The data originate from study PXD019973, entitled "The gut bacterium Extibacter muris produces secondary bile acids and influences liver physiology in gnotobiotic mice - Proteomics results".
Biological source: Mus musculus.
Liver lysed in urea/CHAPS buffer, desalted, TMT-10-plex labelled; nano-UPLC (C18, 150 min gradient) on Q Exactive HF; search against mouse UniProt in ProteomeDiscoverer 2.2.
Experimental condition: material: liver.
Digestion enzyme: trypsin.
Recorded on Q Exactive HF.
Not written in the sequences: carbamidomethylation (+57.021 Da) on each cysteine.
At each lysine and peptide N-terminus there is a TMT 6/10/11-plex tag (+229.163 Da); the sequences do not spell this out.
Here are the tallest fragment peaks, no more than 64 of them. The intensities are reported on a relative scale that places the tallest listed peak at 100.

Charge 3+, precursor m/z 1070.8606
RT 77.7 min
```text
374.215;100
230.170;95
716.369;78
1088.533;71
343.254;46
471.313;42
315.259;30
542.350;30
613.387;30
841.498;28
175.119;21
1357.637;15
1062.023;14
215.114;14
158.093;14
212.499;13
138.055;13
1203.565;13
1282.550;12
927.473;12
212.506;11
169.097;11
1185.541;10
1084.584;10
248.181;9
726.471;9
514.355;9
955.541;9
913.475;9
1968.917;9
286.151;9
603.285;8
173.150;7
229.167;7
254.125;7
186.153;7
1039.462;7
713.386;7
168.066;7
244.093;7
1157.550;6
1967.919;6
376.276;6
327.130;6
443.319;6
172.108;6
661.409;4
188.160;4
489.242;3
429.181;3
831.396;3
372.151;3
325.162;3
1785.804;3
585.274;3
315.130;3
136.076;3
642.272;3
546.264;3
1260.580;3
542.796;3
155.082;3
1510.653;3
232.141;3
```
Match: LQAALDNEAGGRPAMEPGN[Deamidated]GSLDLGGDAAGR
Est. probability: 0.99
Modifications: deamidation on N19
Elemental formula: C129[13C]4H217N40[15N]O49S
Calculated monoisotopic mass: 3209.5574 Da
Error: +0.8 ppm
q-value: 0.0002
Protein's organism: Mus musculus
Marked peaks: y4+ at 374.215; cleaved tag at 230.170; y8+ at 716.369; y12+ at 1088.533; b1+ at 343.254; b2+ at 471.313; a1+ at 315.259; b3+ at 542.350; b4+ at 613.387; b6+ at 841.498; y1+ at 175.119; y15+ at 1357.637; b19++ at 1062.023; y2-NH3+ at 215.114; y1-NH3+ at 158.093; y13+ at 1203.565; b16++ at 927.473; int(PA) at 169.097; y25++ at 1185.541; b8+ at 1084.584; b5+ at 726.471; a3+ at 514.355; b7+ at 955.541; y3-NH3+ at 286.151; y7+ at 603.285; b12++ at 713.386; int(NE) at 244.093; int(PGN[Deamidated]G) at 327.130; a2+ at 443.319; y5+ at 489.242; int(PAME) at 429.181; y9+ at 831.396; int(NEAG) at 372.151; y19+ at 1785.804; y7-H2O+ at 585.274; int(NEA) at 315.130; y6+ at 546.264; y14+ at 1260.580; int(PG) at 155.082; y2+ at 232.141